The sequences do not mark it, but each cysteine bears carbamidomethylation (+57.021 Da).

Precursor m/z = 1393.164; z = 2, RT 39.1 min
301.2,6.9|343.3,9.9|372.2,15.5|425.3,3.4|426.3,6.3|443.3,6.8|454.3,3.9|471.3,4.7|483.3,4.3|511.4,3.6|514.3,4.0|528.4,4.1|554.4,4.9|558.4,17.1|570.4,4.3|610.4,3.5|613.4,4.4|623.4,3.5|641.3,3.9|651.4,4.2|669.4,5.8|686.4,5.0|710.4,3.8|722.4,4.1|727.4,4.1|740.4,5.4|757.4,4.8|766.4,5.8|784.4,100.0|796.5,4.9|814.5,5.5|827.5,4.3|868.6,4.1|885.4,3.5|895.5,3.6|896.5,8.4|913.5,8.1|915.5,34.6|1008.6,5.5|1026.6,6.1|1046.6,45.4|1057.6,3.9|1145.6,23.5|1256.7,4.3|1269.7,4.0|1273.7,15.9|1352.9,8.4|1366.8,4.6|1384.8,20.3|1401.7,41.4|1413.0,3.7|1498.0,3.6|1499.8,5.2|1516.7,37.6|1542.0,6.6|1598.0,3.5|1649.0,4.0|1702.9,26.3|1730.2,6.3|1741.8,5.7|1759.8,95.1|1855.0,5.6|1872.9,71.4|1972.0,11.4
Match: WNAVGSAAGVLGWDQQVMMPEGGTPAR, almost certain, 99%
Chemical formula: C121H185N35O37S2; Theoretical neutral mass: 2784.3112 Da; Precursor neutral mass: 2784.313 Da; Order not shown by the fragments: W1-N2, S6-A7, P20-E21, G22-T24, P25-R27
What each peak is: {"y8": 784.4, "y16": 1759.8, "y17": 1872.9, "y10": 1046.6, "y13": 1401.7, "y14": 1516.7, "y9": 915.5, "y15": 1702.9, "y11": 1145.6, "y6": 558.4, "y12": 1273.7, "b3": 372.2, "y18": 1972.0, "y3": 343.3, "b10-NH3": 896.5, "b10": 913.5, "b2": 301.2, "a4": 443.3, "y4-H2O": 426.3, "b11": 1026.6, "y8-H2O": 766.4, "y16-H2O": 1741.8, "y17-H2O": 1855.0, "b11-H2O": 1008.6, "b9": 814.5, "b8-NH3": 740.4, "y14-NH3": 1499.8, "b7": 686.4, "b9-H2O": 796.5, "b8": 757.4, "b4": 471.3, "b14-H2O": 1366.8, "y5-H2O": 483.3, "y12-NH3": 1256.7, "b5": 528.4, "b13": 1269.7, "b4-NH3": 454.3, "b10-H2O": 895.5, "b5-NH3": 511.4, "a10": 885.4}

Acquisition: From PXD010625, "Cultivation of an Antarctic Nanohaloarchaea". The sample: run type: fraction series; organism: Candidatus Nanohaloarchaeum antarcticus with Halorubrum lacusprofundi (enrichment co-culture); material: cells (whole cell protein extract); extract: SDS-PAGE gel slice, in-gel trypsin digest; fraction: gel slice 52-95 kDa. Digest: trypsin. Instrument of acquisition: Orbitrap Fusion Lumos. MS2 resolution: low (0.5 m/z tolerance).